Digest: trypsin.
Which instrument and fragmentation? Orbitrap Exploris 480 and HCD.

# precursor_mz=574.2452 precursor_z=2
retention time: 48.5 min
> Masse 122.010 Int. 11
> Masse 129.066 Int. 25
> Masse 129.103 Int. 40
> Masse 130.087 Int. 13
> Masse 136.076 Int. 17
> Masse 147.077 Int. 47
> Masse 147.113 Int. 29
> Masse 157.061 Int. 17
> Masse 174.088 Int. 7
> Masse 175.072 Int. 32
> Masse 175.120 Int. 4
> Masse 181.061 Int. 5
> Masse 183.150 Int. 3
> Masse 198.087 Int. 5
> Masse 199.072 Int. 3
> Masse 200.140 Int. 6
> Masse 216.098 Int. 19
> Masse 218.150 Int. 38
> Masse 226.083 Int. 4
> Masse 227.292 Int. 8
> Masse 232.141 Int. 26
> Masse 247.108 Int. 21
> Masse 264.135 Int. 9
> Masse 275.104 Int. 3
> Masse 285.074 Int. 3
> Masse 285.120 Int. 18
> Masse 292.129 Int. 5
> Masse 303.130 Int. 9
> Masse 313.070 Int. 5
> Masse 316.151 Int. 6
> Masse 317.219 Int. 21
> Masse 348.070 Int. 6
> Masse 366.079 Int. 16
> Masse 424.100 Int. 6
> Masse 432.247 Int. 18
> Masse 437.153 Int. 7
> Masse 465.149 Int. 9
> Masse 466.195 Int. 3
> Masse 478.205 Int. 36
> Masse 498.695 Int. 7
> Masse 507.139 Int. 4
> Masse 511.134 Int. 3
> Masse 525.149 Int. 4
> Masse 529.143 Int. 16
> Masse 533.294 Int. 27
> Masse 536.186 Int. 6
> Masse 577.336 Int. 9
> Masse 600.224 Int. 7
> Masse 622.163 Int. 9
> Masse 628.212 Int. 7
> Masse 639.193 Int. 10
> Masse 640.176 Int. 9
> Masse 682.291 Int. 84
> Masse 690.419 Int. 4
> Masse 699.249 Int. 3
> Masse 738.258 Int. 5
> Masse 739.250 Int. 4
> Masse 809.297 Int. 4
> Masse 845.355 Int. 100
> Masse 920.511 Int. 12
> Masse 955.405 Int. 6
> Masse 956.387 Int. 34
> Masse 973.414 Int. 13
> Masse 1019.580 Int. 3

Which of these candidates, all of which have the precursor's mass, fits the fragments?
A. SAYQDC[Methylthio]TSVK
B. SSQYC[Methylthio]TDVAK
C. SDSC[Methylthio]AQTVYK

Answer B: SSQYC[Methylthio]TDVAK.

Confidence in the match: 90%
Fragment annotation: y1 = 147.113, y2 = 218.150, y3 = 317.219, y4 = 432.247, y5 = 533.294, y6 = 682.291, y7 = 845.355, y8 = 973.414, b2 = 175.072, b3 = 303.130, b4 = 466.195, y1-H2O = 129.103, y1-NH3 = 130.087, y2-H2O = 200.140, y8-H2O = 955.405, y8-NH3 = 956.387, y8-H2O(2+) = 478.205, b2-H2O = 157.061, b3-H2O = 285.120, a2 = 147.077, internal SQ-H2O = 198.087, internal SQ = 216.098, internal QY-CO = 264.135, internal YC[Methylthio]-CO = 285.074, internal QY = 292.129, internal YC[Methylthio] = 313.070, internal TDV = 316.151, internal C[Methylthio]TD-H2O = 348.070, internal C[Methylthio]TD = 366.079, internal C[Methylthio]TDV = 465.149, internal YC[Methylthio]TD = 529.143, imm(Y) = 136.076